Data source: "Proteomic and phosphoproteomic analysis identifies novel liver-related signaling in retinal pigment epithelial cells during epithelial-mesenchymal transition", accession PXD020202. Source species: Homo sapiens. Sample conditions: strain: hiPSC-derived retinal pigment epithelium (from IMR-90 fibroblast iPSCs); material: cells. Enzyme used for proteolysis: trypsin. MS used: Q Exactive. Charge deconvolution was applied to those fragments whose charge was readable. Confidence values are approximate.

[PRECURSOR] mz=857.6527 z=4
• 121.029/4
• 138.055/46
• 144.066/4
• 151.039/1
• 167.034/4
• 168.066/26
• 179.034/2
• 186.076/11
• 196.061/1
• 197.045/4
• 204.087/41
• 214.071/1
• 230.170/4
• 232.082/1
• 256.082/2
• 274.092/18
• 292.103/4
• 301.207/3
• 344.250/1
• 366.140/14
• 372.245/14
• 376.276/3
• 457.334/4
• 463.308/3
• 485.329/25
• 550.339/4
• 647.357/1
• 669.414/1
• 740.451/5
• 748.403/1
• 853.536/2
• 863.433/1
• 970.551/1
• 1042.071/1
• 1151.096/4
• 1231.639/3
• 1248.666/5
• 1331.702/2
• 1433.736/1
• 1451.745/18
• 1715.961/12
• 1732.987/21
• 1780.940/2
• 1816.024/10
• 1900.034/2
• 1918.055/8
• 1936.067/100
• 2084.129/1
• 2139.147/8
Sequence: [TMT6plex]-AAIPSALDTNSSK[TMT6plex], glycosylated (about 1695 Da of glycan, composition uncertain), 90%
Neutral mass: 3426.582 Da
Interpreted peaks: 138.055: HexNAc fragment oxonium, 144.066: HexNAc fragment oxonium, 168.066: HexNAc-2H2O oxonium, 186.076: HexNAc-H2O oxonium, 204.087: HexNAc oxonium, 230.170: intact tag, 274.092: NeuAc-H2O oxonium, 292.103: NeuAc oxonium, 301.207: b1, 344.250: a2, 366.140: HexHexNAc oxonium, 372.245: b2, 376.276: y1, 457.334: a3, 463.308: y2, 485.329: b3, 550.339: y3, 647.357: y4-17, 669.414: b5, 740.451: b6, 748.403: y5-17, 853.536: b7, 863.433: y6-17, 1151.096: Y3^2+, 1231.639: y10-17, 1248.666: y10, 1732.987: Y0, 1936.067: Y1, 2139.147: Y2